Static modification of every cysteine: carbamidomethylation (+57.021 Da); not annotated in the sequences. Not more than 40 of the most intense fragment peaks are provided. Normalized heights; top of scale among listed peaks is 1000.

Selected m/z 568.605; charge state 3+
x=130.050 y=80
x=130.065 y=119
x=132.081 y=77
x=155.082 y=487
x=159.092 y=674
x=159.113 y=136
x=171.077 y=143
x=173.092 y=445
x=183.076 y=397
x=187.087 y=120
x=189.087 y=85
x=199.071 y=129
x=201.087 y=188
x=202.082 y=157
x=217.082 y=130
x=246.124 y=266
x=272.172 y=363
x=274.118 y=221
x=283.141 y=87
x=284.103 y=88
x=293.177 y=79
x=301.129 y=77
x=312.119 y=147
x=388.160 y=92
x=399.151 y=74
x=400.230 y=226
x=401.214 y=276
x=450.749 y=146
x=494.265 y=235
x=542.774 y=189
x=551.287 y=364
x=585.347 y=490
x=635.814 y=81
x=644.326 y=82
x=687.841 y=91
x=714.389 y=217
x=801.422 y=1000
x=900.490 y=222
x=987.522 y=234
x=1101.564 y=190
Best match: EAESWNSVSEGKQPR, probability 0.99
Mods: none | Chemical formula: C71H110N22O27 | Theoretical neutral mass: 1702.7911 Da | Explained intensity: 85%
Fragment assignments: imm W at 159.092 | a2 at 173.092 | b2-H2O at 183.076 | internal ES-CO at 189.087 | internal ES-H2O at 199.071 | b2 at 201.087 | internal NS at 202.082 | internal ES at 217.082 | internal SW-CO at 246.124 | y2 at 272.172 | internal SW at 274.118 | y5++ at 293.177 | internal WN at 301.129 | b3-H2O at 312.119 | internal SWN at 388.160 | b4-H2O at 399.151 | y3 at 400.230 | y7++ at 401.214 | y8++ at 450.749 | y9++ at 494.265 | y10-NH3++ at 542.774 | y10++ at 551.287 | y5 at 585.347 | y11-NH3++ at 635.814 | y11++ at 644.326 | y12++ at 687.841 | y6 at 714.389 | y7 at 801.422 | y8 at 900.490 | y9 at 987.522 | y10 at 1101.564

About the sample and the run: The sample: run type: standard. For these spectra the fragmentation method was HCD. No biological sample was used; the peptides were synthesised.